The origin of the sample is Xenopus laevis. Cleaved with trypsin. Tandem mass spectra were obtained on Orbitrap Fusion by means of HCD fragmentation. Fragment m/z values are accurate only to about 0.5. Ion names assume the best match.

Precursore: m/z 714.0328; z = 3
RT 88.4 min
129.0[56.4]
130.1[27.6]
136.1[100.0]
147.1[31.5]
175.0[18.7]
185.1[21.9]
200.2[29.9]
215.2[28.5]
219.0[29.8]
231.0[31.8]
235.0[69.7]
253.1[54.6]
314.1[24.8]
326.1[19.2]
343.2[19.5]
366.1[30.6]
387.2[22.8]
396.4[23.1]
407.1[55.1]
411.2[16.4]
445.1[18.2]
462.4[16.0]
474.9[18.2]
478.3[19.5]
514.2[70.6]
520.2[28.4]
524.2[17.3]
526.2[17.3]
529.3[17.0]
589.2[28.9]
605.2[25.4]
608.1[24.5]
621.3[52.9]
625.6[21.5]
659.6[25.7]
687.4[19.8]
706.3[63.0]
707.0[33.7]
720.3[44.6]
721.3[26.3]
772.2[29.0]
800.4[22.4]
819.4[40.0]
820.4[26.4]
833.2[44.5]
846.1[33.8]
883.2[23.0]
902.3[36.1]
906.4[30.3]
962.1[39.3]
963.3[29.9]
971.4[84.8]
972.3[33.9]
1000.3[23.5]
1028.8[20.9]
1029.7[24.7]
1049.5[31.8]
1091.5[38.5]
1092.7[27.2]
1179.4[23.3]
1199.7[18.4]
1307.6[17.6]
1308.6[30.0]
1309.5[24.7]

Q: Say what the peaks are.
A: y1 +K = 147.1; y3 +ME = 407.1; y4 +L = 520.2; y5 +T = 621.3; y6 +V = 720.3; y9 +EEL = 1091.5; b5 = 605.2; b6 +T = 706.3; b7 +I = 819.4; b9 +TE = 1049.5; b11 +EE = 1307.6; y1-H2O = 129.0; a2 = 219.0; y6 M+1 = 721.3; b7 M+1 = 820.4; y9 M+1 = 1092.7

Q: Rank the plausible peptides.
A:
1. VFRSDTITEEELVTLMEK [0.99]